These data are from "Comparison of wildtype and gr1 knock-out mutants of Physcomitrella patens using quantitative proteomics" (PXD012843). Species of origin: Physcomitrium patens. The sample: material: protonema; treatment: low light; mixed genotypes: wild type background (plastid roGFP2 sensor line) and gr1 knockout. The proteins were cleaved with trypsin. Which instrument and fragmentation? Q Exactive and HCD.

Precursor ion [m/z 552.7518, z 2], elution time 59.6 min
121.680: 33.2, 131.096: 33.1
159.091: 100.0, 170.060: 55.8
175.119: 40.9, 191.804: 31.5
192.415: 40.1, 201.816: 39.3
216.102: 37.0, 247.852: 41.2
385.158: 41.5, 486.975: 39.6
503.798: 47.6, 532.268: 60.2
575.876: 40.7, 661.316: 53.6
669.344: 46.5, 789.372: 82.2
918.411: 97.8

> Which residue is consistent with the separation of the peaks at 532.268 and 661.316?
The observed gap, 129.048, agrees with the residue mass of glutamate (E), 129.043.

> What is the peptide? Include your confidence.
WEQEVEER (99%)

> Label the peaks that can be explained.
175.119: y1+, 532.268: y4+, 661.316: y5+, 789.372: y6+, 918.411: y7+, 159.091: imm(W)

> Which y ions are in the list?
y1, y4, y5, y6 and y7.

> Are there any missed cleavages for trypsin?
No missed sites.

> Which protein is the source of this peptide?
Cytochrome P450 (LOC112279045, A9RQU3), residues 189 to 196.

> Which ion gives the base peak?
m/z 159.091 is identified as imm(W), representing the immonium ion of tryptophan.